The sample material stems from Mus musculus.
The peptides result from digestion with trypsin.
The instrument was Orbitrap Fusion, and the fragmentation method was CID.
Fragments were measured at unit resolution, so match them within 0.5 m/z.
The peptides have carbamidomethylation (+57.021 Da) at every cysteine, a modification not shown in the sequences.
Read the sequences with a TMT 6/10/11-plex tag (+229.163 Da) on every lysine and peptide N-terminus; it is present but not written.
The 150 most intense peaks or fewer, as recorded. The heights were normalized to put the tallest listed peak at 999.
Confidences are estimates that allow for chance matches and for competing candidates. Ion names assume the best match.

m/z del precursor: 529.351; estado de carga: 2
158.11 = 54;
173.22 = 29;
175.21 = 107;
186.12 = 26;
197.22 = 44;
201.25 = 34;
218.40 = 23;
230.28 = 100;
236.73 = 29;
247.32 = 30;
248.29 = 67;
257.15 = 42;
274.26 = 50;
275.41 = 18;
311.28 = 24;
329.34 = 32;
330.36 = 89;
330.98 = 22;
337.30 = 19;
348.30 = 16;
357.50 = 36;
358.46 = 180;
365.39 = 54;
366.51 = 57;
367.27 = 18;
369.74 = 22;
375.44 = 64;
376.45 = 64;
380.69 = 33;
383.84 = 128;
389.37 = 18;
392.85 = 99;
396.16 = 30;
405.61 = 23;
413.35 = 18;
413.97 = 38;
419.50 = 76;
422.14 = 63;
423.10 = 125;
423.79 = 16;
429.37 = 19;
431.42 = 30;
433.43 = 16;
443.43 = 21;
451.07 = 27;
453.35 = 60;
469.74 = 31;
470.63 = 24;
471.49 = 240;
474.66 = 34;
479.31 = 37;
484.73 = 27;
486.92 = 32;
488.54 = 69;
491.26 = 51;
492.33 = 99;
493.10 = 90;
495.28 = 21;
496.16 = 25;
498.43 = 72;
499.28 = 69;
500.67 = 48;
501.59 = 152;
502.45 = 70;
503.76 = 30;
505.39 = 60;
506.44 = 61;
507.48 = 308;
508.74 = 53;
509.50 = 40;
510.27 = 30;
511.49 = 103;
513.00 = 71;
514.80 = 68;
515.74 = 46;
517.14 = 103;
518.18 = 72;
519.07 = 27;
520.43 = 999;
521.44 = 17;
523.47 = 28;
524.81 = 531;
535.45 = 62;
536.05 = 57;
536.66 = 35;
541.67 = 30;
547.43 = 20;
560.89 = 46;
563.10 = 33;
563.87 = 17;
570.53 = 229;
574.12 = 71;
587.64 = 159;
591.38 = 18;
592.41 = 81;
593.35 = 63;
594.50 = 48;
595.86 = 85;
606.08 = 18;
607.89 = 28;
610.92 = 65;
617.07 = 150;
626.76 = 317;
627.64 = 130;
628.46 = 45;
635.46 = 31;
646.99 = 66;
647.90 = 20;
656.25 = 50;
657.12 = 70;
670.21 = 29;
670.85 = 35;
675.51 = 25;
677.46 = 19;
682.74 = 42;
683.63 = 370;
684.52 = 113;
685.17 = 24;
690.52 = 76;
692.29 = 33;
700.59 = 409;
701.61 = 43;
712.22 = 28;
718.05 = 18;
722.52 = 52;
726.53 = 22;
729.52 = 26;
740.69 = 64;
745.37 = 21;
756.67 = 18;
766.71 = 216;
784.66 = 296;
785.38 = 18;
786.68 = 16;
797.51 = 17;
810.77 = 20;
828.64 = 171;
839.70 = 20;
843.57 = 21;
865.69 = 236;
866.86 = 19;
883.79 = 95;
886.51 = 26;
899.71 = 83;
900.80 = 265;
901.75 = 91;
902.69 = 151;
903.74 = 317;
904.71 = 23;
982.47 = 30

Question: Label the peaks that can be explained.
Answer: 175.21 = y1; 274.26 = y2; 330.36 = a1; 358.46 = b1; 375.44 = y3; 443.43 = a2; 471.49 = b2; 488.54 = y4; 520.43 = prec-H2O(2+); 570.53 = b3; 587.64 = y5; 683.63 = b4; 684.52 = b4 M+1; 700.59 = y6; 701.61 = y6 M+1; 766.71 = b5-H2O; 784.66 = b5; 865.69 = b6-H2O; 866.86 = b6-H2O M+1; 883.79 = b6

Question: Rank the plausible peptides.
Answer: QLVLTVR
Assignment confidence: 98%
Alternative assignments: none close

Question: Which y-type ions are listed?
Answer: y1, y2, y3, y4, y5 and y6.

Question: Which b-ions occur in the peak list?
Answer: b1, b2, b3, b4, b5 and b6.

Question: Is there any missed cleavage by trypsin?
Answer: No.

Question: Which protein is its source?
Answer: Synaptopodin 2-like protein (Synpo2l, Q8BWB1), residues 76 to 82.